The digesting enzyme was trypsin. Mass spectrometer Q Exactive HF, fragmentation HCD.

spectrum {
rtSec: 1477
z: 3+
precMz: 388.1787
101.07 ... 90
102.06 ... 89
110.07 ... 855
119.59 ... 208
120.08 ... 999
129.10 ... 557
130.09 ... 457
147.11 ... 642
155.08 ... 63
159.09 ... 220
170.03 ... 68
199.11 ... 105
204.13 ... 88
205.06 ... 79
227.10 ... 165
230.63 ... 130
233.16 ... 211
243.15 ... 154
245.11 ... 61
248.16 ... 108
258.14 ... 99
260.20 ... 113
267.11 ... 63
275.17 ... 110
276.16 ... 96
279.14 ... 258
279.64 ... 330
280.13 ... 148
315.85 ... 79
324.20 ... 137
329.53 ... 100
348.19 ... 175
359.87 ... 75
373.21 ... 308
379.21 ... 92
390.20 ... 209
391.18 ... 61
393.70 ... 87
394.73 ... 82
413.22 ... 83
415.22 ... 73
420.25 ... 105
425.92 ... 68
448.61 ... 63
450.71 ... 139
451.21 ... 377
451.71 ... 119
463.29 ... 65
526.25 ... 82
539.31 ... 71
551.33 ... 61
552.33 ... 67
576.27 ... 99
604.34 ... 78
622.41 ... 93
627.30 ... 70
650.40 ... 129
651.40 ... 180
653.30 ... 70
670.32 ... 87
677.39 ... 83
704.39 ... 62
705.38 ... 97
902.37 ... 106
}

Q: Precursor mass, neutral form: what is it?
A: The m/z less the proton mass (1.00728), all multiplied by 3, is 1161.514 Da.

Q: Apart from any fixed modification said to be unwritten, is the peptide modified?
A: None.

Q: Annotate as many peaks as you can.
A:
147.11 → y1
276.16 → y2
413.22 → y3
670.32 → y5
902.37 → y7
129.10 → y1-H2O
130.09 → y1-NH3
258.14 → y2-H2O
653.30 → y5-NH3
391.18 → y6-H2O++
243.15 → b2-H2O
233.16 → a2
101.07 → imm(Q)
102.06 → imm(E)
110.07 → imm(H)
120.08 → imm(F)

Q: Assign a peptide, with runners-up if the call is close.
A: FICEQEHEK
Chance of being right: 0.99

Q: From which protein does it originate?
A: Heat shock protein 105 kDa (Hsph1, Q61699), residues 657 to 665.